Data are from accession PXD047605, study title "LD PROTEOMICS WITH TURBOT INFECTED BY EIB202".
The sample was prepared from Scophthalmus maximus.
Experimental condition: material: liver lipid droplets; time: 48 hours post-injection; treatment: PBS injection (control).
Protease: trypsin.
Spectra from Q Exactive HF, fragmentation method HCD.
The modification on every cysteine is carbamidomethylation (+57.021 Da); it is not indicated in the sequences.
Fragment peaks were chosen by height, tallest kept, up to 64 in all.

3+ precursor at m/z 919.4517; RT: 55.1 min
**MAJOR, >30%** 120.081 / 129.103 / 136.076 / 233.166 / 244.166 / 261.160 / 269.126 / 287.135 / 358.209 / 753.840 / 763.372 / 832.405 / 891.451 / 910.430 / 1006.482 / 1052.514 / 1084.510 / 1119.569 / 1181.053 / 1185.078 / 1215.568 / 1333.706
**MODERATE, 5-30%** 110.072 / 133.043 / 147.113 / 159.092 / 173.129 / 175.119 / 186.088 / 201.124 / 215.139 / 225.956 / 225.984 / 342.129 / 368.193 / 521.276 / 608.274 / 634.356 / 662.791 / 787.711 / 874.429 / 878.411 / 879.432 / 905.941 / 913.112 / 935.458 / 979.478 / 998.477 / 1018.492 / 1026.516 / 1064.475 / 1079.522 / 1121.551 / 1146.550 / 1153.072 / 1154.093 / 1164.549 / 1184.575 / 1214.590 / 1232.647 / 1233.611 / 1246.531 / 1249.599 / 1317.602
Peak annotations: [(147.113, "y1+"), (244.166, "y2+"), (358.209, "y3+"), (521.276, "y4+"), (634.356, "y5+"), (891.451, "y7+"), (1006.482, "y8+"), (1119.569, "y9+"), (1232.647, "y10+"), (1333.706, "y11+"), (261.160, "b2+"), (763.372, "b6+"), (878.411, "b7+"), (1164.549, "b10+"), (662.791, "b11++"), (129.103, "y1-H2O+"), (874.429, "y7-NH3+"), (1052.514, "y18-H2O++"), (753.840, "b13-H2O++"), (233.166, "a2+"), (173.129, "int VT-CO"), (186.088, "int GQ"), (201.124, "int VT"), (215.139, "int TL"), (269.126, "int GQT-H2O"), (287.135, "int GQT"), (120.081, "imm(F)"), (133.043, "imm(C(cam))"), (136.076, "imm(Y)")]
Best hit: IFVCDKDGQTCVTLLDQELYNPK
Chance of being right: 0.99
Monoisotopic mass: 2755.3197 Da; Error: +4.9 ppm; Explained intensity: 56%; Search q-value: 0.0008; Protein: EGF-like domain-containing protein (SMAX5B_014046, A0A2U9BGW7); Species: Scophthalmus maximus; Precursor neutral mass: 2755.333 Da; Termini: one end was not made by the enzyme; Stretches of unproven order: I1-F2, V3-K6, G8-T10, Q17-E18